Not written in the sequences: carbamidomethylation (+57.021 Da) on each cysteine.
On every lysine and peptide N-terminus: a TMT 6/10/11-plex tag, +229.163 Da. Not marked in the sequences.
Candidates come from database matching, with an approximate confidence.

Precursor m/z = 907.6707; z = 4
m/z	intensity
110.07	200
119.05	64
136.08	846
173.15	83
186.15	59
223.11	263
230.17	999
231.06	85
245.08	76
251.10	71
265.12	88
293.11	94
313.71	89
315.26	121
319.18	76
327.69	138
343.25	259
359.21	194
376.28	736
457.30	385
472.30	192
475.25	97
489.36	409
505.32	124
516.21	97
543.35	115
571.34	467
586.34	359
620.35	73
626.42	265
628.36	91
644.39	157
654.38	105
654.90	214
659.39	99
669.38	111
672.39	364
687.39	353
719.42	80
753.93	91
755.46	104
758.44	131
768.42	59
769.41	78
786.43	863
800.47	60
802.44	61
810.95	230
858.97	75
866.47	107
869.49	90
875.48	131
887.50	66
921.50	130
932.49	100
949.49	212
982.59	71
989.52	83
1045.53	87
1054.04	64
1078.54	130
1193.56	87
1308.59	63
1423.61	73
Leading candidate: LNNTNYEDDDENNENS[Phospho]EGIRNLEHIK, 99%
PTMs: phosphorylation on S16
Chemical formula: C141[13C]8H234N41[15N]2O60P
Precursor error: +0.2 ppm
Backbone bonds with an ion: 17 of 25
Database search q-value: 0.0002
Protein: DNA helicase (PF3D7_1317100, Q8IEE5)
Taxon: Plasmodium falciparum
Measured neutral mass: 3626.654 Da
Ion assignments:
230.17 → intact tag
786.43 → b5
136.08 → imm. Y
376.28 → y1
571.34 → b3
489.36 → y2
457.30 → b2
672.39 → b4
626.42 → y3
343.25 → b1
810.95 → y12-H3PO4²⁺
654.90 → y9²⁺
949.49 → b6
110.07 → imm. H
644.39 → a4
758.44 → a5
875.48 → y13-H3PO4²⁺
1078.54 → b7
921.50 → a6
315.26 → a1
543.35 → a3
654.38 → b4-H2O
755.46 → y4
932.49 → y14-H3PO4²⁺
293.11 → internal YE
753.93 → y11-H3PO4²⁺
313.71 → y3²⁺
265.12 → internal YE-CO
1193.56 → b8
231.06 → internal DD
989.52 → y15-H3PO4²⁺
719.42 → y10²⁺
769.41 → b5-NH3
245.08 → internal ED
1423.61 → b10
982.59 → y6
1054.04 → y16-H3PO4²⁺
1308.59 → b9
768.42 → b5-H2O

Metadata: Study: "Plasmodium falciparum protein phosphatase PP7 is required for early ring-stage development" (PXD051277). Derived from Plasmodium falciparum 3D7. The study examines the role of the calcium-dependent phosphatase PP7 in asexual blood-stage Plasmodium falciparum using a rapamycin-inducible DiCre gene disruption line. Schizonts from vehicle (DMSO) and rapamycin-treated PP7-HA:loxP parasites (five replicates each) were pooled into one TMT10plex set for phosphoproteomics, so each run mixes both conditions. Proteins were proteolysed with trypsin. MS2 spectra: HCD, acquired on Orbitrap Eclipse.